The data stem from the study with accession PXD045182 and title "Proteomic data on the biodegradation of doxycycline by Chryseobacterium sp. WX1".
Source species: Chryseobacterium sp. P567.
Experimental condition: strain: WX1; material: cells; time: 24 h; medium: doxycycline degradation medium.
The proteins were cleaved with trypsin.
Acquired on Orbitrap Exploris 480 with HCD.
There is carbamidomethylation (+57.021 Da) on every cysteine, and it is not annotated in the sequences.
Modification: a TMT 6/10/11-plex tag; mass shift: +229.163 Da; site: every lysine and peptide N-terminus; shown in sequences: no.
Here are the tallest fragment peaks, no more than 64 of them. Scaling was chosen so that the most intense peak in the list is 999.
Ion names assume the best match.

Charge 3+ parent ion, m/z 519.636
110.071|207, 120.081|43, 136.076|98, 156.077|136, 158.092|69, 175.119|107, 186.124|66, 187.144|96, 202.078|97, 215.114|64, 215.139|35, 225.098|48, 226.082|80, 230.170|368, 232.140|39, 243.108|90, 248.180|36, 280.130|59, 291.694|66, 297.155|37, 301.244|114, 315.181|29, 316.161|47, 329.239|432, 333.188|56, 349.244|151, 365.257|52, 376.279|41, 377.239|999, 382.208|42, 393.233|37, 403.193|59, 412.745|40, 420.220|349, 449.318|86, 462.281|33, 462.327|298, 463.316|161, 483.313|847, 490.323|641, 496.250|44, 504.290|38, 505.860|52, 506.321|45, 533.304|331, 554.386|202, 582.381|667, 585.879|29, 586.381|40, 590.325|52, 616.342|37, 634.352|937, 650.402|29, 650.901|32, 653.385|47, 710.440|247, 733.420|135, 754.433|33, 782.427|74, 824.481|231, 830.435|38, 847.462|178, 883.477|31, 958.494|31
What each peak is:
175.12: y1
232.14: y2
333.19: y3
420.22: y4
533.30: y5
634.35: y6
733.42: y7
847.46: y8
329.24: b1
483.31: b3
582.38: b4
710.44: b5
824.48: b6
158.09: y1-NH3
215.11: y2-NH3
315.18: y3-H2O
316.16: y3-NH3
403.19: y4-NH3
616.34: y6-H2O
830.44: y8-NH3
958.49: y9-NH3
301.24: a1
554.39: a4
187.14: TI-CO internal
215.14: TI internal
243.11: QN internal
382.21: PGVQ internal
496.25: PGVQN internal
230.17: intact tag
Best candidate: VPGVQNVTISTGR
Confidence: confident
Intensity explained: 60%
Cleavages seen: 11 of 12
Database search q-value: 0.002
Residues whose order the peaks leave open: P2-G3